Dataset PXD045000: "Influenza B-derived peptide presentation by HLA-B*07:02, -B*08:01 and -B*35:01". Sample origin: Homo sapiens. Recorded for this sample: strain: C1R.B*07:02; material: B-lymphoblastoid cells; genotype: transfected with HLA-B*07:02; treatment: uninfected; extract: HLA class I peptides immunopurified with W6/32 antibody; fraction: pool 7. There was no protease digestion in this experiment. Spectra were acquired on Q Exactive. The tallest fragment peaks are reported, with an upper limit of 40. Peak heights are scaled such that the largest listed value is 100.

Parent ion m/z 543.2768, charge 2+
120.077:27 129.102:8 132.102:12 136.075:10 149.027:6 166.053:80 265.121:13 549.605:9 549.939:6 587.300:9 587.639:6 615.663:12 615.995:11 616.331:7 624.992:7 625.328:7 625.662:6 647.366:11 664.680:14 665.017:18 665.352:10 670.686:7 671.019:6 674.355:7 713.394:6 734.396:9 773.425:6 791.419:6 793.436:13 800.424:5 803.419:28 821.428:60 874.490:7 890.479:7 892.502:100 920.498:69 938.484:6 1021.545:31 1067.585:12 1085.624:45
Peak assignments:
y1: 166.053
y2: 265.121
b5: 647.366
b6: 734.396
a7: 793.436
b7-H2O: 803.419
b7: 821.428
a8: 892.502
b8: 920.498
y8: 938.484
Match: FPRVFSSVM[+15.9949]
Estimated confidence: 99%
Mods: oxidation on M9
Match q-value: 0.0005
Protein match: Coiled-coil domain-containing protein R3HCC1L (R3HCC1L, Q7Z5L2)
Position in protein: 220-228
Taxon: Homo sapiens
Measured neutral mass: 1084.539 Da
Stretches of unproven order: P2-F5